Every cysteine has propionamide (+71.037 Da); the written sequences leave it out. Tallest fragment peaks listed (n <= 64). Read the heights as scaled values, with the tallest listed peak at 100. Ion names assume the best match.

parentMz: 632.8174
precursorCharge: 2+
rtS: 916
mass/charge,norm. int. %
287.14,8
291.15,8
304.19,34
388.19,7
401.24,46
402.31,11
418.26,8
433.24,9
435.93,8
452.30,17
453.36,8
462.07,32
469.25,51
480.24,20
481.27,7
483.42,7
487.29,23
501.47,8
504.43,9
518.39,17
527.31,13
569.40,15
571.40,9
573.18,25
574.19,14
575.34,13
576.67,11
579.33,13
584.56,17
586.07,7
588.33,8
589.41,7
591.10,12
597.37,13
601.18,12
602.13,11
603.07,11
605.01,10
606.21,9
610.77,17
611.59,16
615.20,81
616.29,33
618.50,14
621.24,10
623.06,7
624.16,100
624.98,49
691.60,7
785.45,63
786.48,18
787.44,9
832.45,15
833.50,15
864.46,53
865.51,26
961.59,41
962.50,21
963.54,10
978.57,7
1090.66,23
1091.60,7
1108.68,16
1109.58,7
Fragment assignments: 287.14 y2-NH3, 304.19 y2, 401.24 y3, 402.31 y3 M+1, 452.30 a5, 462.07 y8++, 480.24 b5, 481.27 b5 M+1, 518.39 y9++, 624.16 precursor-H2O++, 785.45 y7, 786.48 y7 M+1, 864.46 b9, 865.51 b9 M+1, 961.59 b10, 962.50 b10 M+1, 1090.66 b11, 1091.60 b11 M+1
Leading candidate: GATIHPTADPER
Match probability: 80%
Alternative assignments: RFVTAQEEER (confidence 10%)
Different peptides fit this precursor.
Precursor neutral mass: 1263.620 Da

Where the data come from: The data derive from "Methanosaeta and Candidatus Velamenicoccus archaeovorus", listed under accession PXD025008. The sample was digested using trypsin. Spectra were recorded on LTQ Orbitrap Velos using CID fragmentation. Fragment tolerance: 0.5 m/z.